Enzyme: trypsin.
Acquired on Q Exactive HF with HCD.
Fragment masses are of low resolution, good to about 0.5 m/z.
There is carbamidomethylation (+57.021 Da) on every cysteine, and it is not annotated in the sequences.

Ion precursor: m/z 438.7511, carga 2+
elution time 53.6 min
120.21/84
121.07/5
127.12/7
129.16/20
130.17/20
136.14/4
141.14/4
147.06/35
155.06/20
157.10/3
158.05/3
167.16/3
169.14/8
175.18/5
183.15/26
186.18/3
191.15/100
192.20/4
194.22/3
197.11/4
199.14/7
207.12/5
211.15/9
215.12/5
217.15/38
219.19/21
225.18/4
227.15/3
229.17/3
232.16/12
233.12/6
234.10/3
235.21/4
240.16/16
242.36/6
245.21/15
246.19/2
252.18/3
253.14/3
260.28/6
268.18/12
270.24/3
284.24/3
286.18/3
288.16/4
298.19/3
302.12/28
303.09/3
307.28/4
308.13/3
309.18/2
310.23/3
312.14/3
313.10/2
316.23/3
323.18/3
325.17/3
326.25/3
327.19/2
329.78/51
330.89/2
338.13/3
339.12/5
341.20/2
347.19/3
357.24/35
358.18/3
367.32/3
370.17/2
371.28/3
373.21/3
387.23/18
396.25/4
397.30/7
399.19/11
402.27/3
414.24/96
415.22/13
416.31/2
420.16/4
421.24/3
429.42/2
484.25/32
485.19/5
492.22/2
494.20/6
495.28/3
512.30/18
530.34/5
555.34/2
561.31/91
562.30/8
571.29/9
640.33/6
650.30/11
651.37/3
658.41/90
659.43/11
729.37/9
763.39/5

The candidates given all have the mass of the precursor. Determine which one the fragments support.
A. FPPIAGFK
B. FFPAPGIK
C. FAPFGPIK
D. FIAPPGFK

C, peptide FAPFGPIK. Number of matched b and y ions: 6 for A, 5 for B, 10 for C and 3 for D.

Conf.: 0.99
Marked peaks:
mz,ion
129.16,y1-H2O
130.17,y1-NH3
147.06,y1
191.15,a2
219.19,b2
260.28,y2
288.16,a3
298.19,b3-H2O
316.23,b3
329.78,y6^2+
357.24,y3
358.18,y3 isotope
414.24,y4
415.22,y4 isotope
561.31,y5
562.30,y5 isotope
658.41,y6
659.43,y6 isotope
729.37,y7